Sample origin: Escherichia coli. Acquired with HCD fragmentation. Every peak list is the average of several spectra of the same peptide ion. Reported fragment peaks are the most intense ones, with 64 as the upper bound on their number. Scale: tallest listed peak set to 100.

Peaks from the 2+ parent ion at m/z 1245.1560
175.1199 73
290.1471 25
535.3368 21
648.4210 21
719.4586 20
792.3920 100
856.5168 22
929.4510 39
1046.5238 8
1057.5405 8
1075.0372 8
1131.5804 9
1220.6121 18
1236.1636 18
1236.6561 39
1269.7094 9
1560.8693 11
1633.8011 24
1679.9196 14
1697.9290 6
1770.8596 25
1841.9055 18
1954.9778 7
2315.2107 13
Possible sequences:
1. KVIGHLAHGNLEYKHPYLEDR (confident, 99%)
Molecular formula: C113H173N33O31 | Theoretical neutral mass: 2488.2975 Da | Matched intensity: 100% | Protein's organism: Escherichia coli
Assignments: 175.12 y1; 290.15 y2; 535.34 b5; 648.42 b6; 719.46 b7; 792.39 y6; 856.52 b8; 929.45 y7; 1046.52 y17(2+); 1057.54 y8; 1075.04 y18(2+); 1131.58 y19(2+); 1220.61 y9; 1236.16 precursor-18(2+); 1236.66 precursor-17(2+); 1269.71 b12; 1560.87 b14; 1633.80 y13; 1679.92 b15-18; 1697.93 b15; 1770.86 y14; 1841.91 y15; 1954.98 y16; 2315.21 b20